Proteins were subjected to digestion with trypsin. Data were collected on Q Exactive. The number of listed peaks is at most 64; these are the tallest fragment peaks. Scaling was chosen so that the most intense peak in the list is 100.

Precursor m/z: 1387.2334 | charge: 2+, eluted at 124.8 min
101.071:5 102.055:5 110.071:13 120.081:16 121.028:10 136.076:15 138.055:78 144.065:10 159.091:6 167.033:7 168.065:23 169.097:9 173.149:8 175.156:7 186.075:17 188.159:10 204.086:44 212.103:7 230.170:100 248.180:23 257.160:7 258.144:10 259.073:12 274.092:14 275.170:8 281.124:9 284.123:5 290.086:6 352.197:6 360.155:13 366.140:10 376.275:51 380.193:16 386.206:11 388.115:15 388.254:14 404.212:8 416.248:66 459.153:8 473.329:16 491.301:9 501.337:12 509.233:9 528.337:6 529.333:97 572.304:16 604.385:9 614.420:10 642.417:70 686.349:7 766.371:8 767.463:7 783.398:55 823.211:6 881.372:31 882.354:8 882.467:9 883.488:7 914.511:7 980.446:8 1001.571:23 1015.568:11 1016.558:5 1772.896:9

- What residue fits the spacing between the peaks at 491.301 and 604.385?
  The residue mass of leucine or isoleucine (L/I) is 113.084, which matches the gap of 113.084.

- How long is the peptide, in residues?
  19 residues in total.

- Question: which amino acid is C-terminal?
  Lysine, i.e. K.

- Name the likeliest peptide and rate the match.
  (tmt)-WLIPFDPALTEMDTFYLDK(tmt)
Posterior probability: 99%

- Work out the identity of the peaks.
  intact tag 230.17; b2 529.33; b3 642.42; b1 416.25; y1 376.28; b6 1001.57; imm(F) 120.08; imm(Y) 136.08; a1 388.25; int. PFD 360.16; a2 501.34; y6 1015.57; a3 614.42; y2 491.30; y13 1772.90; y3 604.39; y5 914.51; imm(W) 159.09; int. DPA 284.12; imm(E) 102.06

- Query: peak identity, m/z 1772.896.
  Ion y13 is the peak at m/z 1772.896: the last 13 residues (PALTEMDTFYLDK), charge 1+.

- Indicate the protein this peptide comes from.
  SERPINA10 protein (SERPINA10, A5PJ69), residues 250 to 268.

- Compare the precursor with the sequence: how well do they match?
  +1.2 ppm, based on a calculated m/z of 1387.2318.

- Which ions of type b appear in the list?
  b1, b2, b3 and b6.